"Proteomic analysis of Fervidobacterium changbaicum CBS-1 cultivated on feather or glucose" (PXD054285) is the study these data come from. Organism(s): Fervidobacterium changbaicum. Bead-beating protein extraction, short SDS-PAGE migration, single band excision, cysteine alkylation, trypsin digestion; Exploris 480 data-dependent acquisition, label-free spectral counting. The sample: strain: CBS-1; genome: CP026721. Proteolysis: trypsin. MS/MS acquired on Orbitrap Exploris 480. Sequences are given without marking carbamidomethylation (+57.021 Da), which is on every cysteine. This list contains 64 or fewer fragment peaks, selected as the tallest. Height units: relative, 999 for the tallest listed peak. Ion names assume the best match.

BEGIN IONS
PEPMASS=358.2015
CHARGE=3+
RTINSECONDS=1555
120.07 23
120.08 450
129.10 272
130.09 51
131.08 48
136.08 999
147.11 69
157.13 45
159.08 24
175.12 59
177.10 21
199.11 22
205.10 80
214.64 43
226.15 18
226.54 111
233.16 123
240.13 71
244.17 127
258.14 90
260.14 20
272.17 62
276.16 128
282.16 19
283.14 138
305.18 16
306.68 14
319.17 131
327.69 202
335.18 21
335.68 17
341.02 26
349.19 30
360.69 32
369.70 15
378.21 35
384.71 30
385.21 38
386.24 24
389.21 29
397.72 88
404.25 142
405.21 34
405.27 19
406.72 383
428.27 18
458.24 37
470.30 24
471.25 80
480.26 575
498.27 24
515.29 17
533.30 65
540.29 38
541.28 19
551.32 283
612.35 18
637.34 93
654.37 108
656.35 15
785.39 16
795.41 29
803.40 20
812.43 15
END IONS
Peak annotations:
175.12,y(1) +R
272.17,y(2) +P
428.27,y(3) +R
214.64,y(3)^2+
654.37,y(5) +PE
327.69,y(5)^2+
378.21,y(6)^2+ +T
812.43,y(7) +G
406.72,y(7)^2+
480.26,y(8)^2+ +F
540.29,y(4)-NH3
637.34,y(5)-NH3
319.17,y(5)-NH3^2+
369.70,y(6)-NH3^2+
795.41,y(7)-NH3
397.72,y(7)-H2O^2+
471.25,y(8)-H2O^2+
498.27,b(5)-H2O
233.16,a(2)
131.08,internal-GT-CO
159.08,internal-GT
177.10,internal-FG-CO
199.11,internal-TP
205.10,internal-FG
120.08,F immonium
Best match: IFGTPERPR (secure)
Modified residues: none | Formula: C48H77N15O13 | Bonds covered: 7 of 8 | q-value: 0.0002 | Protein match: Large ribosomal subunit protein uL18 (rplR, A0ABX5QRI0) | Measured neutral mass: 1071.583 Da | Order taken from the database: P5-E6